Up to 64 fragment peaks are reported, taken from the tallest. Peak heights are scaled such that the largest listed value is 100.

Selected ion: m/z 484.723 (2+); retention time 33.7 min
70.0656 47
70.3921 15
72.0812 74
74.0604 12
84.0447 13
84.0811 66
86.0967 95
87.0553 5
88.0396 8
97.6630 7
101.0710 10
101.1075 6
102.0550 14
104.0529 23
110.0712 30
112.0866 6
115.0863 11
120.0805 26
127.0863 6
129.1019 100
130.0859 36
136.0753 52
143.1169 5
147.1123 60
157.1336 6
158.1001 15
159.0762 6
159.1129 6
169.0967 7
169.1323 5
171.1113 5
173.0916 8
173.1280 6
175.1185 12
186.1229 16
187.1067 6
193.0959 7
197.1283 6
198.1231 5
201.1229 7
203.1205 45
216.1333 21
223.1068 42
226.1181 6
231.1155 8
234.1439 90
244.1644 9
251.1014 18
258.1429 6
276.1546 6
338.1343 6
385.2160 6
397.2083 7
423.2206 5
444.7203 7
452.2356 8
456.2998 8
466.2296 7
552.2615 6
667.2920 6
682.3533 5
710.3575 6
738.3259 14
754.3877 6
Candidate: MVADEFEK
Estimated confidence: confident
Could also be: n/a
PTMs: none; Molecular formula: C42H65N9O15S; Monoisotopic mass: 967.4321 Da; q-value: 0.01; Measured neutral mass: 967.431 Da; Residues the ladder does not order: M1-V2
Assignments: y1-H2O 129.1019, Imm-V 72.0812, Imm-K-NH3 84.0811, y1 147.1123, a2 203.1205, y1-NH3 130.0859, Imm-F 120.0805, Imm-M 104.0529, Imm-E 102.0550, y6 738.3259, Imm-E-H2O 84.0447, Imm-D 88.0396, b2 231.1155, y2-H2O 258.1429, y2 276.1546, Imm-K 101.1075, y5 667.2920, y4 552.2615, y3 423.2206

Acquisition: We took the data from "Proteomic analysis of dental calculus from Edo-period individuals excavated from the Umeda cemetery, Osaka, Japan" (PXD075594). Experimental condition: organism: Homo sapiens; material: dental calculus (archaeological). Digestion of the proteins employed trypsin. The spectra come from Q Exactive Plus, and fragmentation was by HCD.